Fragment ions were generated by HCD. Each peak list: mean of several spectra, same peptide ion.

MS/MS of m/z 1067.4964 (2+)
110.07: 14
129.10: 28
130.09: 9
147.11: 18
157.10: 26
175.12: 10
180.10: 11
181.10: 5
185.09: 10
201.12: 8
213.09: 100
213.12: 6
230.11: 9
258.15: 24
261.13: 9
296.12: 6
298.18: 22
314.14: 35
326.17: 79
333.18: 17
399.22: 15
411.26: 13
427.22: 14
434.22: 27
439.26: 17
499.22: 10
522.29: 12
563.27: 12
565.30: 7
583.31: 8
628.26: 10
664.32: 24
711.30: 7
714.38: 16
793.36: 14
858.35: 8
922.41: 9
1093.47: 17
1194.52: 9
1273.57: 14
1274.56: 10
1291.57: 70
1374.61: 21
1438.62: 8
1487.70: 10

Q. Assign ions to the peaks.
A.
y1+ +K 147.11
y3+ +GE 333.18
y4+ +T 434.22
y5+ +E 563.27
y6+ +T 664.32
y7+ +E 793.36
y8+ +E 922.41
y10+ +GN 1093.47
y11+ +T 1194.52
y12+ +P 1291.57
b2+ +GV 157.10
b3+ +T 258.15
b6+ +PDI 583.31
y1-NH3+ 130.09
y13-CH4SO+ 1374.61
y14-CH4SO+ 1487.70
b6-H2O+ 565.30
a2+ 129.10
internal-PD-CO 185.09
internal-VT 201.12
internal-PD 213.09
internal-IM[Oxidation] 261.13
internal-TPD-H2O 296.12
internal-VTP 298.18
internal-TPD 314.14
internal-PDI 326.17
internal-TPDI 427.22
internal-PDII 439.26
internal-PTGNE 499.22
internal-PTGNEE 628.26

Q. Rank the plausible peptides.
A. GVTPDIIM[Oxidation]PTGNEETETGEK [firm]

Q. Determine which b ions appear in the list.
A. b2, b3 and b6.

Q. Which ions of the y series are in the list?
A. y1, y3, y4, y5, y6, y7, y8, y10, y11 and y12.